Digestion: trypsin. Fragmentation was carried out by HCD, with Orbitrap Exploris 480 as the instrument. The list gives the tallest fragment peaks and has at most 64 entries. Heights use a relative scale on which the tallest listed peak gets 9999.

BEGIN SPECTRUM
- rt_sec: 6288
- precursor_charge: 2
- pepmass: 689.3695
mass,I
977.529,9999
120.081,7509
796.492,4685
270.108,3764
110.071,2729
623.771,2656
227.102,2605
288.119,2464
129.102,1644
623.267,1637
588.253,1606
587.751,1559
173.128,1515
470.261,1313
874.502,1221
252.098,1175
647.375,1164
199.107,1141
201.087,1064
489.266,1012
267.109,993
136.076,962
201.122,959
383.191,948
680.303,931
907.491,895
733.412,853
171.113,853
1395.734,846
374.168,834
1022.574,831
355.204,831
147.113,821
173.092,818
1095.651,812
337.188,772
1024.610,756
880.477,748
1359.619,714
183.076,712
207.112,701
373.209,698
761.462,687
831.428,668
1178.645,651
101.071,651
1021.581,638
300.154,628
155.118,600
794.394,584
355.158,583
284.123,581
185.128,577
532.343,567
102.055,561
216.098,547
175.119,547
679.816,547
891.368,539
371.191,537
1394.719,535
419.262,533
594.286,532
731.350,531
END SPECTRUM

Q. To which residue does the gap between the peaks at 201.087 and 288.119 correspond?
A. A gap of 87.032 fits serine (S), residue mass 87.032.

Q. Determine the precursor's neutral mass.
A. Using (m/z − 1.00728) × 2, the mass is 1376.724 Da.

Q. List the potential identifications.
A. EASIPFSASLLDK
ID confidence: 99%

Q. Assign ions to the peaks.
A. 102.055 is a1; 120.081 is imm. F; 129.102 is y1-H2O; 147.113 is y1; 173.092 is a2; 183.076 is b2-H2O; 201.087 is b2; 270.108 is b3-H2O; 288.119 is b3; 383.191 is b4-H2O; 489.266 is y9^2+; 733.412 is y7; 880.477 is y8; 977.529 is y9
Likely interfering peptide: HEVEVHC(+57.02)PADAIPEFFNIDLSGKK, 4+, precursor 688.84. Ions: 267.109 is b2; 419.262 is y4; 532.343 is y5; 594.286 is b5; 647.375 is y6; 731.350 is b6; 874.502 is y8